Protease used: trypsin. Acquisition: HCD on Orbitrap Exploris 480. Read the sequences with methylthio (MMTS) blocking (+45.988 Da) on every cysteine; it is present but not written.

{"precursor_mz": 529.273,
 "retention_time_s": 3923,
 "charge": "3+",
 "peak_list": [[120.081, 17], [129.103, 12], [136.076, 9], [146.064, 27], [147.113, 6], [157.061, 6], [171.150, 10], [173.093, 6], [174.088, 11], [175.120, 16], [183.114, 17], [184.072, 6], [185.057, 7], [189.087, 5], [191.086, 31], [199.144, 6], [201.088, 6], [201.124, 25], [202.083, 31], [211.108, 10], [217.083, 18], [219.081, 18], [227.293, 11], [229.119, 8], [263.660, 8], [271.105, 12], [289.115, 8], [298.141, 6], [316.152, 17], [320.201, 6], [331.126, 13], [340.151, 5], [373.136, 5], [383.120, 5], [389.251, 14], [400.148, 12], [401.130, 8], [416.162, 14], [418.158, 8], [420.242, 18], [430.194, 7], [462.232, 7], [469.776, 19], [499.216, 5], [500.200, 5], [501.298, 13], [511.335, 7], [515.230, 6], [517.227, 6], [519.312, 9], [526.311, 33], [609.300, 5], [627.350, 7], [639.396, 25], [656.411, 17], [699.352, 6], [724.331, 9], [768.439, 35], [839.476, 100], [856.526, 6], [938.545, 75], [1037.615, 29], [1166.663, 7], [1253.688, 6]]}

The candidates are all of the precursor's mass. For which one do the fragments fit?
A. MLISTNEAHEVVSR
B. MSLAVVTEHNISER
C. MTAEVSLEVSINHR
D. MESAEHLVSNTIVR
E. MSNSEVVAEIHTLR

Option: E; peptide: MSNSEVVAEIHTLR. Matched b and y ions per candidate: 1 for A, 2 for B, 1 for C, 1 for D and 17 for E.

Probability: 99%
Labelled peaks: {"171.150": "internal VV-CO", "173.093": "internal AE-CO", "174.088": "internal SN-CO", "175.120": "y1", "184.072": "internal SN-H2O", "189.087": "internal SE-CO", "191.086": "a2", "199.144": "internal VV", "201.088": "internal AE", "201.124": "internal EV-CO", "202.083": "internal SN", "211.108": "internal EV-H2O", "217.083": "internal SE", "219.081": "b2", "229.119": "internal EV", "263.660": "y4²⁺", "271.105": "internal SNS-H2O", "289.115": "internal SNS", "298.141": "internal SEV-H2O", "316.152": "internal SEV", "320.201": "y5²⁺", "331.126": "internal NSE", "389.251": "y3", "418.158": "internal SNSE", "420.242": "y7²⁺", "430.194": "internal NSEV", "469.776": "y8²⁺", "519.312": "y9²⁺", "526.311": "y4", "627.350": "y11²⁺", "639.396": "y5", "768.439": "y6", "839.476": "y7", "938.545": "y8", "1037.615": "y9", "1166.663": "y10", "1253.688": "y11"}